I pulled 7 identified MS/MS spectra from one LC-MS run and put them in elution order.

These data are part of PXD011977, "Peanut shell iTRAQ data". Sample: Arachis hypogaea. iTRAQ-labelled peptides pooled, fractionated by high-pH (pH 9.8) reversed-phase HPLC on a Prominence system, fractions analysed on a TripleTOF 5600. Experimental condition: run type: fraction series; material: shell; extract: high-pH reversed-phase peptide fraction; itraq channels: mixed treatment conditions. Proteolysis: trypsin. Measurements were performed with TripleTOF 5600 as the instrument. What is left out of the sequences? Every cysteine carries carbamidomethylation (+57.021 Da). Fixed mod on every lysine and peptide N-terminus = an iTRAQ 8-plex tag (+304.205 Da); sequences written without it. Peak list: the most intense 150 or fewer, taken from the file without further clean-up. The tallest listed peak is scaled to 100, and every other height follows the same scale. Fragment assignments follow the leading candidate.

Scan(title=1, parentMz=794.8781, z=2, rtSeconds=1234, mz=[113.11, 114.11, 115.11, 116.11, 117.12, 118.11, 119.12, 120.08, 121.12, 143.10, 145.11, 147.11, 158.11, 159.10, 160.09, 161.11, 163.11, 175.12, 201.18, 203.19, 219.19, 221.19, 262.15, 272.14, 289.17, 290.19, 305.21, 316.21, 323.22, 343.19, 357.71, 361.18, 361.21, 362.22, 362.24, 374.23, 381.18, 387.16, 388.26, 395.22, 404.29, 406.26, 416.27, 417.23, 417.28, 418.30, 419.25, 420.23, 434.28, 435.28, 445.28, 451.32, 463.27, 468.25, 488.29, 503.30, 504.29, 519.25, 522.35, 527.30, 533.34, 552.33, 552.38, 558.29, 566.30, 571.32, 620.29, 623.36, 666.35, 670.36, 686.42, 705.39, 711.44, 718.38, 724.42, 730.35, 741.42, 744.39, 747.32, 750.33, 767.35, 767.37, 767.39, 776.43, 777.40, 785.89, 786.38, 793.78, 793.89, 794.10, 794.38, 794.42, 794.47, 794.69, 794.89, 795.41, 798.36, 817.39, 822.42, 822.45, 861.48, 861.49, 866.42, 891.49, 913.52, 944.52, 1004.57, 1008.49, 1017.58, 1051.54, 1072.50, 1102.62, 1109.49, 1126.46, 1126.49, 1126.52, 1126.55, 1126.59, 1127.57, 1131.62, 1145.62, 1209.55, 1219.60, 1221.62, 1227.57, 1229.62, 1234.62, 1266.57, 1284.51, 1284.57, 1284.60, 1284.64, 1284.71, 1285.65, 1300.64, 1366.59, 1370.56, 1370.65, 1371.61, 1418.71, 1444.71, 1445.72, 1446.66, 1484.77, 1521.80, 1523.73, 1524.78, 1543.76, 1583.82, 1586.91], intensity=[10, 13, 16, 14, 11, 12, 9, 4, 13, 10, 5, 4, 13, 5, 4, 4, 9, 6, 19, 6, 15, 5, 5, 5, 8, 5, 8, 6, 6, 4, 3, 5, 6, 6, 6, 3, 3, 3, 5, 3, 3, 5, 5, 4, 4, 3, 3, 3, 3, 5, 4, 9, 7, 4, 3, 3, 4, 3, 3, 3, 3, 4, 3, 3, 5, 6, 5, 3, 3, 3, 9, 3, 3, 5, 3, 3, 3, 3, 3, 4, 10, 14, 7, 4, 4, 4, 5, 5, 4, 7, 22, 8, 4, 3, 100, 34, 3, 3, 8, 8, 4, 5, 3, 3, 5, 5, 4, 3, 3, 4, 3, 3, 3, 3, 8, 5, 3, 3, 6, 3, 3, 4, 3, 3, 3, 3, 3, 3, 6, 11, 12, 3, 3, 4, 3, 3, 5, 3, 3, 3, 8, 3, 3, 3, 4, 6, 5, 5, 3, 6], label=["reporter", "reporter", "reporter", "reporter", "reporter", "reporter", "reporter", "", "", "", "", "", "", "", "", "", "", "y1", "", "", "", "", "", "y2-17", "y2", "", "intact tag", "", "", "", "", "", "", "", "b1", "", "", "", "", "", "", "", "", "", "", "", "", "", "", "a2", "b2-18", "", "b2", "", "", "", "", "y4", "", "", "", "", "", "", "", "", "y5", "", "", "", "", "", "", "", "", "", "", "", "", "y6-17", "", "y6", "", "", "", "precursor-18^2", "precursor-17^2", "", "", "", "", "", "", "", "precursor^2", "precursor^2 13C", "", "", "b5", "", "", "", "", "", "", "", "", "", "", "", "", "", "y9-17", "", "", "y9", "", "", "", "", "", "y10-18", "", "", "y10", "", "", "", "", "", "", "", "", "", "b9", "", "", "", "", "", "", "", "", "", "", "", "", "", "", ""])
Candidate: GTPFDFTTENR (0.99)
Intensity explained: 36%
Neutral mass: 1587.742 Da

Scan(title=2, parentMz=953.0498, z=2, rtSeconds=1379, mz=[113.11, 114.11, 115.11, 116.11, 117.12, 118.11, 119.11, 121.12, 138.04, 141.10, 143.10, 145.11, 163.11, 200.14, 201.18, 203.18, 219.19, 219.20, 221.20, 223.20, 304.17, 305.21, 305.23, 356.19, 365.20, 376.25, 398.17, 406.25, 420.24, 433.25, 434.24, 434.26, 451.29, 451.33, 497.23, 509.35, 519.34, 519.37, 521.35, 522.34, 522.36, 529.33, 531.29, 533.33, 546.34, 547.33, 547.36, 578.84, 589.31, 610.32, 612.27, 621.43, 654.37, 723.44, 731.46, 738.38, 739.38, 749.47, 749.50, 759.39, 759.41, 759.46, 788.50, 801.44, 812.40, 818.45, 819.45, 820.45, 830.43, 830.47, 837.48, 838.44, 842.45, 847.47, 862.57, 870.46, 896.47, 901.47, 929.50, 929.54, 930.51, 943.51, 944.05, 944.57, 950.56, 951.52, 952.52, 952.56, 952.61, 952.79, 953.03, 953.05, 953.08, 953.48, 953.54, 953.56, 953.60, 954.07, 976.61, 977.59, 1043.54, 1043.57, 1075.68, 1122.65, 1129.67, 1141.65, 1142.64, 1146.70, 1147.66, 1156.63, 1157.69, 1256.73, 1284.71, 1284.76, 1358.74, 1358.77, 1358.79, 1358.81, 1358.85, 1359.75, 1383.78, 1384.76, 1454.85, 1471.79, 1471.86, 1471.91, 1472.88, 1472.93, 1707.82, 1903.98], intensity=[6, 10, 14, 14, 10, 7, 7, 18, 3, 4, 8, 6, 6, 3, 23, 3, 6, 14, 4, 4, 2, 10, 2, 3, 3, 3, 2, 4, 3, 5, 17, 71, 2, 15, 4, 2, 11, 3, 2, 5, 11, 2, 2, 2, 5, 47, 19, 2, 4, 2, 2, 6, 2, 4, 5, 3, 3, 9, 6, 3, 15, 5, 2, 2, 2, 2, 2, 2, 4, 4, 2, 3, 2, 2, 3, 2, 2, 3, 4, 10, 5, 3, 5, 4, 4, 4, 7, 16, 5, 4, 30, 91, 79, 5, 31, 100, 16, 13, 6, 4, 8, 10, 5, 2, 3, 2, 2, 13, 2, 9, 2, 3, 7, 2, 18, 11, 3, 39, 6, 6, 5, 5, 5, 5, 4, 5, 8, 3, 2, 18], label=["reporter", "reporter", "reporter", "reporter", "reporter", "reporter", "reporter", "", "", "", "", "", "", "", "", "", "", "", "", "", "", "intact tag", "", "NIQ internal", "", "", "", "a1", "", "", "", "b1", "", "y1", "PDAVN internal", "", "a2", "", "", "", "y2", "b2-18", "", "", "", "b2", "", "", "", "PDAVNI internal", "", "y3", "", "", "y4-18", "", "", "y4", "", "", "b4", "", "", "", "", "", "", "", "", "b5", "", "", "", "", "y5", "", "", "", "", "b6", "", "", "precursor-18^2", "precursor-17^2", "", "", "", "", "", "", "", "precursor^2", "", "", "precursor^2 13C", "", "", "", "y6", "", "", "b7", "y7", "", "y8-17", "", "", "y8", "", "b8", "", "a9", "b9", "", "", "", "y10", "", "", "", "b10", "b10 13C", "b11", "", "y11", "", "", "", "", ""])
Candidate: EIPDAVNIQVAK (0.99)
Intensity explained: 42%
Neutral mass: 1904.085 Da

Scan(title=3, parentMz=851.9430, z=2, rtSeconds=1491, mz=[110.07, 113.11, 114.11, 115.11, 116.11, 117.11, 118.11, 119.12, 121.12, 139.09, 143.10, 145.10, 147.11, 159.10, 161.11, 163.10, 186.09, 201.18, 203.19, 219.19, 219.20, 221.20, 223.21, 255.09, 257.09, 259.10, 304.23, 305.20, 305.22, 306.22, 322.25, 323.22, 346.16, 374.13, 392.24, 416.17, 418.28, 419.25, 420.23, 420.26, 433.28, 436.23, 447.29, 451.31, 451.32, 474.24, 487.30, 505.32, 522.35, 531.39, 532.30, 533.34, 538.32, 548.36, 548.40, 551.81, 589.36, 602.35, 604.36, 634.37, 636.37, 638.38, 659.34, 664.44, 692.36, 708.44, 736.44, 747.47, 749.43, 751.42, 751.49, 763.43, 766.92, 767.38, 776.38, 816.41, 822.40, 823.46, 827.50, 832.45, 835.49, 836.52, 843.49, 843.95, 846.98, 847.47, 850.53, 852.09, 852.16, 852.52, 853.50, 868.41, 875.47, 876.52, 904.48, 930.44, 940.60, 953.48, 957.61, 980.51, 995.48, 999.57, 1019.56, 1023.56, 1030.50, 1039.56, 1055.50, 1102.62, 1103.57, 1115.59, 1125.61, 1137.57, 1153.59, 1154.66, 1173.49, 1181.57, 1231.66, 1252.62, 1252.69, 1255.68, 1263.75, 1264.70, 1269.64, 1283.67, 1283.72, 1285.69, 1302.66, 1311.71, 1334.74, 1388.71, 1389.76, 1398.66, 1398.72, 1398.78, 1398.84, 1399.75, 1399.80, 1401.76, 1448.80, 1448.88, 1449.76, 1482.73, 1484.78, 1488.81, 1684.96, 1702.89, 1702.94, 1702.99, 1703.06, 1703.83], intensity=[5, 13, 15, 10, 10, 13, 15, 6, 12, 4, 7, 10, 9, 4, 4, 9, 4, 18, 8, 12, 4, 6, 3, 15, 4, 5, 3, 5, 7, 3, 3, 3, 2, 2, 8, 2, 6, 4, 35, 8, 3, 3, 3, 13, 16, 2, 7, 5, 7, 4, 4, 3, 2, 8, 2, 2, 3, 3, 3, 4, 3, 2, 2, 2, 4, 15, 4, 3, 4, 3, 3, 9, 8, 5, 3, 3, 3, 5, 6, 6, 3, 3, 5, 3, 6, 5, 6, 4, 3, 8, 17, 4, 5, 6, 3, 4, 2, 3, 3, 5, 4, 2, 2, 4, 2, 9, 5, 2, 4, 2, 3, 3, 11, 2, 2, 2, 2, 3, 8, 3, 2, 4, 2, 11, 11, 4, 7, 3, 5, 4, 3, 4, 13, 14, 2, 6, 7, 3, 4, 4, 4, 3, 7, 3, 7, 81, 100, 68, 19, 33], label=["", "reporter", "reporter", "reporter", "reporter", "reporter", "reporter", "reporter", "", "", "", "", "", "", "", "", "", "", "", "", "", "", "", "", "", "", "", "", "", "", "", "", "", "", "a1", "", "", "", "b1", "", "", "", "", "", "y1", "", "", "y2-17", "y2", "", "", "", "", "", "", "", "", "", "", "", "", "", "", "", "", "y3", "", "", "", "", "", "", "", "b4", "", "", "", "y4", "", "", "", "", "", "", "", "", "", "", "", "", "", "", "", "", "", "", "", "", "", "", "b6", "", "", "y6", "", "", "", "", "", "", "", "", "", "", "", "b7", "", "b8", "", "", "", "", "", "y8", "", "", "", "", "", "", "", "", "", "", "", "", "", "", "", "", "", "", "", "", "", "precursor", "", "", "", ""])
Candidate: DPYSLDWAK (0.90)
Intensity explained: 25%
Neutral mass: 1701.871 Da

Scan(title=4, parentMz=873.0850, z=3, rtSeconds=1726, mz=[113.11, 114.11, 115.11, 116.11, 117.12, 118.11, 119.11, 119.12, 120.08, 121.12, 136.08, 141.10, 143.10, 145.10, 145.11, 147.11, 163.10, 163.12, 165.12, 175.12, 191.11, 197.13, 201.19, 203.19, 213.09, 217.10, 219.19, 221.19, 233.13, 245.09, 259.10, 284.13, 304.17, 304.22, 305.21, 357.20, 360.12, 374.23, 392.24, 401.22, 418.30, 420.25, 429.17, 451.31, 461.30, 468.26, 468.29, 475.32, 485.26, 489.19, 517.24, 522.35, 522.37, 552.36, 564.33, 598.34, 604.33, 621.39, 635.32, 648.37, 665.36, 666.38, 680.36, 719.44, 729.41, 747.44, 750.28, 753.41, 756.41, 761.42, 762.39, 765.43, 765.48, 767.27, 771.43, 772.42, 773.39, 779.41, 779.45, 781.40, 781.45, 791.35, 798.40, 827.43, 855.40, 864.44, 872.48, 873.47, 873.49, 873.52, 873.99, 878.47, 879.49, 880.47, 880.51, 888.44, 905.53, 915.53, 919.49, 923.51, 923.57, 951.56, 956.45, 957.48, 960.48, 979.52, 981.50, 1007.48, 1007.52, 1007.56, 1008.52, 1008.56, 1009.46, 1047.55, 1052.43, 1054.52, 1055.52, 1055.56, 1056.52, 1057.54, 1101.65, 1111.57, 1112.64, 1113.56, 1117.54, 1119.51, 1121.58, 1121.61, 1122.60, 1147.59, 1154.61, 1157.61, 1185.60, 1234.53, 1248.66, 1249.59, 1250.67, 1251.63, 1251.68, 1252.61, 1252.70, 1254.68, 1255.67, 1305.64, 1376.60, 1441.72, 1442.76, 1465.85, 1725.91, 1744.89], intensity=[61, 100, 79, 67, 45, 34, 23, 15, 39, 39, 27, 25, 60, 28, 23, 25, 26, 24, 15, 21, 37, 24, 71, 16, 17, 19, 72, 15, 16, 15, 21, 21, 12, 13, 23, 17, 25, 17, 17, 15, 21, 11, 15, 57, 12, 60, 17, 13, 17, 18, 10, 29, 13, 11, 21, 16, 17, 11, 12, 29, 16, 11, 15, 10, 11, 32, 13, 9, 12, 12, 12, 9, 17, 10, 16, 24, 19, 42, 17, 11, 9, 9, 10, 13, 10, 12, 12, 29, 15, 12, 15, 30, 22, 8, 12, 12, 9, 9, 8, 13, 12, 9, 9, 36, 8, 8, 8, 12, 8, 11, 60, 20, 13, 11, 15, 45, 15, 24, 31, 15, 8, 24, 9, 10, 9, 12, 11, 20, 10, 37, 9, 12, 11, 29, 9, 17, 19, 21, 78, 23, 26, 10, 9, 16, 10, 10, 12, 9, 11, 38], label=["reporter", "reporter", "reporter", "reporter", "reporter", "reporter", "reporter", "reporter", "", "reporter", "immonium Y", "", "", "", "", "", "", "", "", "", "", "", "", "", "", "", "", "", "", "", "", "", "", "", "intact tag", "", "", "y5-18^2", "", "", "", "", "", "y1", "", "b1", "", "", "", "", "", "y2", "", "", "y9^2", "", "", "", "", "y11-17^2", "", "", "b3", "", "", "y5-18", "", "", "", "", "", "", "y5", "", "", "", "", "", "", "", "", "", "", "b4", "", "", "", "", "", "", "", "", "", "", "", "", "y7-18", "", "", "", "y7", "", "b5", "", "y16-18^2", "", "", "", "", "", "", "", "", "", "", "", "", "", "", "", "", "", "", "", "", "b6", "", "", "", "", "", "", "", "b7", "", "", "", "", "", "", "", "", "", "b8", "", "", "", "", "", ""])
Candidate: YPDFEYDAQGGFGTGSVAK (0.99)
Intensity explained: 28%
Neutral mass: 2616.233 Da

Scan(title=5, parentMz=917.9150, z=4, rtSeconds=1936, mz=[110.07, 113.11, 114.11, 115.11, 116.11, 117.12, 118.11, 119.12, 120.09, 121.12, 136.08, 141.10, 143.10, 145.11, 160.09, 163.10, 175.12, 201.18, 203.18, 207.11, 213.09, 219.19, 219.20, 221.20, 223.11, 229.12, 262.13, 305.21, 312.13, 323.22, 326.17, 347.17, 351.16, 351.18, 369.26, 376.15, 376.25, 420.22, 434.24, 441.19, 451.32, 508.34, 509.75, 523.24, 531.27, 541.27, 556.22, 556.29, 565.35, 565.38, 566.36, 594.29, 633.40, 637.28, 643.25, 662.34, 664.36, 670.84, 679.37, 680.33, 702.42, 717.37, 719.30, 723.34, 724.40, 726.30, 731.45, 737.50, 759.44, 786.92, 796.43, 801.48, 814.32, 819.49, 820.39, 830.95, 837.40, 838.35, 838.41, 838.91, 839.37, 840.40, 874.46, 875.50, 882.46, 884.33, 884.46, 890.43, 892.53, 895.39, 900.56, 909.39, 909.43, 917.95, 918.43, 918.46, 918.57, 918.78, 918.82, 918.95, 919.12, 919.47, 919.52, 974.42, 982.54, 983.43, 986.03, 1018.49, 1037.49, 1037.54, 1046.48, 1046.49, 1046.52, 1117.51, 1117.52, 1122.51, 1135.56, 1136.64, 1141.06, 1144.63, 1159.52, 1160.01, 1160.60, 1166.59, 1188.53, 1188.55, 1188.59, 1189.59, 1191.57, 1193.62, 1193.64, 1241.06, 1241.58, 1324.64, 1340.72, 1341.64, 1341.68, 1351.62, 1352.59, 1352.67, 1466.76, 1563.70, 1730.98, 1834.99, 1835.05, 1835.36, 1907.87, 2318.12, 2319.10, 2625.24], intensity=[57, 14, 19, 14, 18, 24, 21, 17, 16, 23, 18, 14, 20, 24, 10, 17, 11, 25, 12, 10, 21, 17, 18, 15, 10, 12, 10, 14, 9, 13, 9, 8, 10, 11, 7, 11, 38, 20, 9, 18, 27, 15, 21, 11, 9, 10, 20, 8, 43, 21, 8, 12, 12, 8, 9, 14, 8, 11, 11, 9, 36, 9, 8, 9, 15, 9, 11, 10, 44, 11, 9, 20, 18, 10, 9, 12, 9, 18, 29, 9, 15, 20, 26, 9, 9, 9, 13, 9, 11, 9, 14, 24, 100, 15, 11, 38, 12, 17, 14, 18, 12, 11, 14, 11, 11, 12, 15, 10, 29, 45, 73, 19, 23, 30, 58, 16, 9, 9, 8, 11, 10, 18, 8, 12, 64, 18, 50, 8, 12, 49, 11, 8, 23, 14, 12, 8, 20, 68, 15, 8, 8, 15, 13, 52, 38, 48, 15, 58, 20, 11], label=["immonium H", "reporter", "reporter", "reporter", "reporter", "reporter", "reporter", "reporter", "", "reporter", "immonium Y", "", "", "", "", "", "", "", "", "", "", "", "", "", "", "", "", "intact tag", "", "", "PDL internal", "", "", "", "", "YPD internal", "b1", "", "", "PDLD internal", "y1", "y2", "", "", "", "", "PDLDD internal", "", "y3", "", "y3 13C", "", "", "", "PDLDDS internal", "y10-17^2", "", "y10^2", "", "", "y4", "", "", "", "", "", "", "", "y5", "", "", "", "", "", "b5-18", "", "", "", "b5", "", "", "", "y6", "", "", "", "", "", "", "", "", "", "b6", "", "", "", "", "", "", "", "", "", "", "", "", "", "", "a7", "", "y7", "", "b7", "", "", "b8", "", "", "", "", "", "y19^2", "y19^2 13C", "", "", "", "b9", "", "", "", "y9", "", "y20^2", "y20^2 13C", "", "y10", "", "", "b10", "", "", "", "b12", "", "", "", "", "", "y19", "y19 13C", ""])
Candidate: ASMEDAHAAYPDLDDSTSFFGVYDGHGGK (0.99)
Intensity explained: 41%
Neutral mass: 3667.631 Da

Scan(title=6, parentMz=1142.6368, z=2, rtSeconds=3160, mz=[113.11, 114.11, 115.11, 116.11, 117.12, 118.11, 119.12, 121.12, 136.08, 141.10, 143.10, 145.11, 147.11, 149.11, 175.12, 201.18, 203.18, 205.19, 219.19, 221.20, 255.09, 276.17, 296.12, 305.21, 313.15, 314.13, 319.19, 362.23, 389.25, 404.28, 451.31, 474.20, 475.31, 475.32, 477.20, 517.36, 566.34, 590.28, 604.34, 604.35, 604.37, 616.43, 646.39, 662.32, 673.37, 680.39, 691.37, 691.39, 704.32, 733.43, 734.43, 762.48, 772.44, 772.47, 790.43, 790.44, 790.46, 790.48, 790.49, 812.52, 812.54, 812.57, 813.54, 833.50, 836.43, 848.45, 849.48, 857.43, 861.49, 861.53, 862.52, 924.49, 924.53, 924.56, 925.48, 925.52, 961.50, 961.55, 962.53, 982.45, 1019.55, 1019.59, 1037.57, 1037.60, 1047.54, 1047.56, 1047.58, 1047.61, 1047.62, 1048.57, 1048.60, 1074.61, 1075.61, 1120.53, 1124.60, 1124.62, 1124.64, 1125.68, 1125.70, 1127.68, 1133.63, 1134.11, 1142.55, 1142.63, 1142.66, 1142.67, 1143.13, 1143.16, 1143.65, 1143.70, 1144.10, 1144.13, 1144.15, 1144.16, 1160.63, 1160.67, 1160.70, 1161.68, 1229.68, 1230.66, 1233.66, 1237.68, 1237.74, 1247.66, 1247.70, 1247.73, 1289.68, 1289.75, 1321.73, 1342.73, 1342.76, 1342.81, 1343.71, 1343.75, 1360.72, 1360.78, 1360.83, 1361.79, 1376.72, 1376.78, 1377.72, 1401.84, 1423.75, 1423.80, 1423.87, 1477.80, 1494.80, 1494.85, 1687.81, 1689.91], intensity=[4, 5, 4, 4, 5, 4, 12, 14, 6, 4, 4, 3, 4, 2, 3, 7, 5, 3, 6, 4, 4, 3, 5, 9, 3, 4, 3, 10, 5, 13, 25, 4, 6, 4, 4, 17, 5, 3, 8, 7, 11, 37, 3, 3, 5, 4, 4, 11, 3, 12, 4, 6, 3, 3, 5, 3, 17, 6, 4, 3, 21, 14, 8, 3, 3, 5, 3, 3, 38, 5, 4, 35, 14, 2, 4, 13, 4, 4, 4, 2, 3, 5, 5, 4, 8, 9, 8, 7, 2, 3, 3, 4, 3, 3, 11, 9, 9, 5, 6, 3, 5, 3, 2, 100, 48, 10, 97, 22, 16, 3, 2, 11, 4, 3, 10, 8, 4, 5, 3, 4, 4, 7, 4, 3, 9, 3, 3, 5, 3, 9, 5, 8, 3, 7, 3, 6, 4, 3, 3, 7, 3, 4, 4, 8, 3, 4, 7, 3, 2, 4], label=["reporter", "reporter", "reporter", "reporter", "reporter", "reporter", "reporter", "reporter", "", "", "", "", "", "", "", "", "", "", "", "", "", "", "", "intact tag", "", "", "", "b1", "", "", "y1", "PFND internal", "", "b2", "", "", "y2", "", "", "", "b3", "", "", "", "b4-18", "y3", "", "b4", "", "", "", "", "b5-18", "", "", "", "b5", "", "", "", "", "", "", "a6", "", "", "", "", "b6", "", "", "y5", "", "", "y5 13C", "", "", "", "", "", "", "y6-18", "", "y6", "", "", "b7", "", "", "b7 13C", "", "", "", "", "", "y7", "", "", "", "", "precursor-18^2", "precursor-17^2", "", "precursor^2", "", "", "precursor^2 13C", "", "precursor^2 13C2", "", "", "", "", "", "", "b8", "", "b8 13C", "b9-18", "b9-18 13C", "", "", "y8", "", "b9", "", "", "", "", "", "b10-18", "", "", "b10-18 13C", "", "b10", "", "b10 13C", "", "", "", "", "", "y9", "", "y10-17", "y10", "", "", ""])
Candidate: GLESVAWLSLPFNDK (0.99)
Intensity explained: 47%
Neutral mass: 2283.259 Da

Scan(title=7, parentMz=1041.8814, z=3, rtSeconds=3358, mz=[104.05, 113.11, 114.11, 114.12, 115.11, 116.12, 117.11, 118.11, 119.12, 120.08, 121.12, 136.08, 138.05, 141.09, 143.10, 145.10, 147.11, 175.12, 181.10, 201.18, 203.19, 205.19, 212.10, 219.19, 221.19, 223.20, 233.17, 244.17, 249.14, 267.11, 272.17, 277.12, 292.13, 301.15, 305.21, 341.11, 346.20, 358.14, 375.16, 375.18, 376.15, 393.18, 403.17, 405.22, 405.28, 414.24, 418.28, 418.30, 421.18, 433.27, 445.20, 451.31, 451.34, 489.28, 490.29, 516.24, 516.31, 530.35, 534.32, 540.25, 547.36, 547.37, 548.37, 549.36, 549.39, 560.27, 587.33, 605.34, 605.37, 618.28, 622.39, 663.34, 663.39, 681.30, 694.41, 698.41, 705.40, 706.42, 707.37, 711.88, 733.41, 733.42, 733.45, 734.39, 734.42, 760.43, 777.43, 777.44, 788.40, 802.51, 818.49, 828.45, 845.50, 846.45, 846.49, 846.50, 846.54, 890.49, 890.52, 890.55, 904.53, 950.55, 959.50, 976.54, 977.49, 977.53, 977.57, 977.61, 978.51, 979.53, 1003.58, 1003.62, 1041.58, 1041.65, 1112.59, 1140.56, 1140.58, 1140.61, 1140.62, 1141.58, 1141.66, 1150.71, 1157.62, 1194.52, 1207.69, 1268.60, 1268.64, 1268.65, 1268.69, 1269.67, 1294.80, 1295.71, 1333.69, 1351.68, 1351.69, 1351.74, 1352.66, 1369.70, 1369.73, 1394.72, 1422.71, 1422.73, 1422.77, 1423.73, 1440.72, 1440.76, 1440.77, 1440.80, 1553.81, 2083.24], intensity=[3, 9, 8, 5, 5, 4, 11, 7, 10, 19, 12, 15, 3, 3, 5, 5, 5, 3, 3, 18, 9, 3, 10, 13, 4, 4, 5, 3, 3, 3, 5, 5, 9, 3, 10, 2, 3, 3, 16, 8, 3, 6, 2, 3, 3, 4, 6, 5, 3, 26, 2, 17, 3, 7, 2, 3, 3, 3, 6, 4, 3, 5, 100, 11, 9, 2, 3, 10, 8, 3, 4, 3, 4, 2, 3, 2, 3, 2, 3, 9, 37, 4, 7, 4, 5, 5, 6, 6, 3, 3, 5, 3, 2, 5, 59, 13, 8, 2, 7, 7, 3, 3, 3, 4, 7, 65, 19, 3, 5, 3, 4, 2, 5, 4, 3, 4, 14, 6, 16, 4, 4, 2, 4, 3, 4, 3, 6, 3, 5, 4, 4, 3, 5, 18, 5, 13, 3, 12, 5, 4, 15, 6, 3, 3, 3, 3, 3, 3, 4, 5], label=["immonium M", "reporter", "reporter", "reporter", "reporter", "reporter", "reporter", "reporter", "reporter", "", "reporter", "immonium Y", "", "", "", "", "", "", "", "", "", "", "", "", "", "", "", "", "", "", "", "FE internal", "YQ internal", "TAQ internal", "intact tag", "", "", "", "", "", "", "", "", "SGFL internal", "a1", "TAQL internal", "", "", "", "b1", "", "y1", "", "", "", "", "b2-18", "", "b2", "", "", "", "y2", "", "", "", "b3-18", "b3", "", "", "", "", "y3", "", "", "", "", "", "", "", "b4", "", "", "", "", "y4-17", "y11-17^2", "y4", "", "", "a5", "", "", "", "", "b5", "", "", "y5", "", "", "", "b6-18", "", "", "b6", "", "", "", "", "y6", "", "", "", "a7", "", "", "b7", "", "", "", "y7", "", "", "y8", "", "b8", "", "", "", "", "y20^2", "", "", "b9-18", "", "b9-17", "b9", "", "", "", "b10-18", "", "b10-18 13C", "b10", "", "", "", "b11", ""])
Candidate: QTAQLMYQTALFESGFLLNDPK (0.99)
Intensity explained: 46%
Neutral mass: 3122.622 Da